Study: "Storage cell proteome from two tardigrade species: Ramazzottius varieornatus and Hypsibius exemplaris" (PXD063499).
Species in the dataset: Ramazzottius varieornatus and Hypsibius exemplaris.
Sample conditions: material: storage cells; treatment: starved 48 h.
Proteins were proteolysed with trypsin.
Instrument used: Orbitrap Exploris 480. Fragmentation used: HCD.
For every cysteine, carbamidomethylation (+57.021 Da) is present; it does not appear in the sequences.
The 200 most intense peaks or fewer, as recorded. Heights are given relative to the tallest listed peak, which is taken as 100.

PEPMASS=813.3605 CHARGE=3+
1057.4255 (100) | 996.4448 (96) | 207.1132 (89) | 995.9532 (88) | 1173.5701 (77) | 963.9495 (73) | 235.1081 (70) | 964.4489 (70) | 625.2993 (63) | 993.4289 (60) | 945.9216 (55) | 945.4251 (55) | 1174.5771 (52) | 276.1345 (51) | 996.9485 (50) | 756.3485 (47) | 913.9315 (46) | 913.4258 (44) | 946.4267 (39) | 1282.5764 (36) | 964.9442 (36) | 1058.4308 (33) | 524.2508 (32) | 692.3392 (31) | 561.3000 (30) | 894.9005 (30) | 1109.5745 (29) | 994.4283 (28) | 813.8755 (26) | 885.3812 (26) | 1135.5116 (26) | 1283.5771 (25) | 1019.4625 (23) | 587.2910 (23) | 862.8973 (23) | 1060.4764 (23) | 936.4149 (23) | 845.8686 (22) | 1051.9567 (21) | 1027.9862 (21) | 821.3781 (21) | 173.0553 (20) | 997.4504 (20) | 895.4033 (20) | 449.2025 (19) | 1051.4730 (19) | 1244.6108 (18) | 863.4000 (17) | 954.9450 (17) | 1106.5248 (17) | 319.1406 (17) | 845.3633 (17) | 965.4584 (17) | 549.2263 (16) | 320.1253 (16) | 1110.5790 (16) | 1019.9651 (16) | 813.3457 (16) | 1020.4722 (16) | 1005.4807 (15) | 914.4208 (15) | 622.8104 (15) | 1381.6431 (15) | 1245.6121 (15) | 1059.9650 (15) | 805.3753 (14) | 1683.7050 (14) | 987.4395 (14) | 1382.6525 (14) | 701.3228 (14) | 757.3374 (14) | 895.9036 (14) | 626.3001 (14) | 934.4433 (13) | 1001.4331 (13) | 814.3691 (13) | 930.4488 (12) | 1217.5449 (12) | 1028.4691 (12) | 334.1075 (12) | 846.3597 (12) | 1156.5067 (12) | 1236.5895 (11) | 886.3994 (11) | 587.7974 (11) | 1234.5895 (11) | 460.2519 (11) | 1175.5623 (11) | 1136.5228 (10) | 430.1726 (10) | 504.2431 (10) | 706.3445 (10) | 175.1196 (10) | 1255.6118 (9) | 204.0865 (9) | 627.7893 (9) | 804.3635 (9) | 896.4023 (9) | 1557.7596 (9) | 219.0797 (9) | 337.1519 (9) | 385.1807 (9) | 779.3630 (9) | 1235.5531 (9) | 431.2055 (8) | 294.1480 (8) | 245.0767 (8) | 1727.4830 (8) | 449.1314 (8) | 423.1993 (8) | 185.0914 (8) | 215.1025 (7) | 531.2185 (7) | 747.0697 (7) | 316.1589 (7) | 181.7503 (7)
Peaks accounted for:
b2 173.0553
y1 175.1196
b3 320.1253
y3 423.1993
b4-H2O 430.1726
y4-CH4SO 460.2519
y4 524.2508
b5-H2O 531.2185
b5 549.2263
y5-CH4SO 561.3000
y5 625.2993
y5 M+1 626.3001
y6-CH4SO 692.3392
y6 756.3485
y14++ 845.3633
y14++ M+1 845.8686
y15-CH4SO++ 862.8973
y15-CH4SO++ M+1 863.4000
y7 885.3812
y15-NH3++ 886.3994
y15++ 894.9005
y15++ M+1 895.4033
y15++ M+2 895.9036
y15++ M+3 896.4023
y16-CH4SO++ 913.4258
y16-CH4SO++ M+1 913.9315
y16-H2O++ 936.4149
y16++ 945.4251
y16++ M+1 945.9216
y16++ M+2 946.4267
y17-CH4SO++ 963.9495
y17-CH4SO++ M+1 964.4489
y17-CH4SO++ M+2 964.9442
y17-NH3++ 987.4395
y9-CH4SO 993.4289
y9-CH4SO M+1 994.4283
y17++ 995.9532
y18-CH4SO++ 1027.9862
y18-NH3++ 1051.4730
y9 1057.4255
y9 M+1 1058.4308
y18++ 1059.9650
b10 1135.5116
b10 M+1 1136.5228
y10 1156.5067
b11 1282.5764
b11 M+1 1283.5771
b12 1381.6431
b12 M+1 1382.6525
Call: GDFQTTVDRDFVGDEMTTTM(+15.99)R - 99%
Modified residues: oxidation on M20
Calculated monoisotopic mass: 2437.0526 Da
Bond coverage: 15 of 20
Protein: FABP5 (RvY_15380, A0A1D1VUR4)
Residues: 163-183
Observed mass: 2437.060 Da
Order not fixed by the main ion series: G1-D2, D8-D10, G13-D14, T19-M20
Probable second peptide in the scan: SFVDMSDVGGAQAPAAEVQFHM(+15.99)K [z=3] - b2 235.1081, y2 294.1480, y3 431.2055, b4 449.2025, y7 934.4433, y8 1005.4807, y10 1173.5701, y11 1244.6108, y15 1557.7596